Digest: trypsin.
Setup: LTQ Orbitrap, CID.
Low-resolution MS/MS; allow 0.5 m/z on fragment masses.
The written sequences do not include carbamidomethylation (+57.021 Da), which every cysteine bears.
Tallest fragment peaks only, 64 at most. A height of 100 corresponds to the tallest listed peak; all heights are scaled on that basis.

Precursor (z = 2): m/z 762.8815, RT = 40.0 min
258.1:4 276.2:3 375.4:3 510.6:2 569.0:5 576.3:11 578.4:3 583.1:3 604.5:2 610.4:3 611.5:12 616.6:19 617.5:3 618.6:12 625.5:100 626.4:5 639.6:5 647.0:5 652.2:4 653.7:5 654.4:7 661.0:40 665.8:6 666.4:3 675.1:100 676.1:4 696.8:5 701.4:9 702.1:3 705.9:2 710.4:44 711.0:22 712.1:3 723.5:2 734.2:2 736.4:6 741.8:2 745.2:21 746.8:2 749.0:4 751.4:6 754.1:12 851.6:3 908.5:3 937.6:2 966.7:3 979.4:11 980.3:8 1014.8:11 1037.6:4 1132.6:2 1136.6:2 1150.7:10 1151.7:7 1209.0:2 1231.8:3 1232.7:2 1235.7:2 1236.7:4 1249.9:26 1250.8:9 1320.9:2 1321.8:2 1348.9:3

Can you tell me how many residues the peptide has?
15 amino acid residues.

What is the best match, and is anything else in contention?
ELVDEHGADALVVAS
Reliability: firm
Runners-up: none

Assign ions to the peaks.
276.2 [y_3] | 375.4 [y_4] | 616.6 [b_12-H2O++] | 625.5 [b_12++] | 675.1 [b_13++] | 701.4 [b_14-H2O++] | 710.4 [b_14++] | 723.5 [b_6] | 754.1 [prec-H2O++] | 851.6 [b_8] | 966.7 [b_9] | 1037.6 [b_10] | 1132.6 [b_11-H2O] | 1150.7 [b_11] | 1151.7 [b_11 M+1] | 1231.8 [b_12-H2O] | 1249.9 [b_12] | 1250.8 [b_12 M+1] | 1348.9 [b_13]

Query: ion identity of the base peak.
The identity of the m/z 625.5 peak is b_12++: the first 12 residues (ELVDEHGADALV), charge 2+.

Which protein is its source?
Leucine-binding protein domain-containing protein (ACA1_279470, L8H749), residues 434 to 448.